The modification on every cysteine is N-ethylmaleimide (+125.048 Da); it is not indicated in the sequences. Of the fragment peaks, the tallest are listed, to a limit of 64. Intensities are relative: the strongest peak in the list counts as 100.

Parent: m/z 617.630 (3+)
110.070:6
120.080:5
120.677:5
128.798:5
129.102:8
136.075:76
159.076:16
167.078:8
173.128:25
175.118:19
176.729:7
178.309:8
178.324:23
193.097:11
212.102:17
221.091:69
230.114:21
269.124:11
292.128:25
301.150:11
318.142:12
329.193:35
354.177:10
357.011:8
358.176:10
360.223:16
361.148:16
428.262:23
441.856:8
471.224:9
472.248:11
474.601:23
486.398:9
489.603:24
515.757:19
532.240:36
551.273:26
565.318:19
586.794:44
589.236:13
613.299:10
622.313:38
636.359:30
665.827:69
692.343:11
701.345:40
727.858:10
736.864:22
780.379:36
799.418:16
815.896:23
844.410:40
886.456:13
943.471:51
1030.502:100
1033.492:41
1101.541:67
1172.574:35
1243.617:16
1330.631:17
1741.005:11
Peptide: YGASAASAAASGSYAHVGPR
Assignment confidence: 99%
Mods: none; Calculated mass: 1849.8707 Da; Matched intensity: 75%; Bonds covered: 18 of 19; Observed mass: 1849.868 Da; Residues whose order the peaks leave open: G18-P19
Ion assignments: {"1030.502": "y10", "136.075": "imm Y", "665.827": "y14++", "221.091": "b2", "1101.541": "y11", "943.471": "y9", "586.794": "y12++", "844.410": "y19++", "701.345": "y15++", "622.313": "y13++", "780.379": "y17++", "329.193": "y3", "1172.574": "y12", "636.359": "y6", "551.273": "y11++", "292.128": "b3", "815.896": "y18++", "428.262": "y4", "736.864": "y16++", "230.114": "internal ASA", "565.318": "y5", "515.757": "y10++", "175.118": "y1", "212.102": "internal ASA-H2O", "799.418": "y7", "1243.617": "y13", "159.076": "internal AS", "361.148": "b4-H2O", "886.456": "y8", "193.097": "a2", "301.150": "internal ASAA", "692.343": "y15-H2O++", "613.299": "y13-H2O++", "727.858": "y16-H2O++", "110.070": "imm H"}

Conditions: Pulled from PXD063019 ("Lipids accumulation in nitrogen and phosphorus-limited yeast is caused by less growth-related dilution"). Organisms in this study: Yarrowia lipolytica and Rhodotorula toruloides. The enzyme used for digestion was trypsin. MS/MS fragmentation: HCD.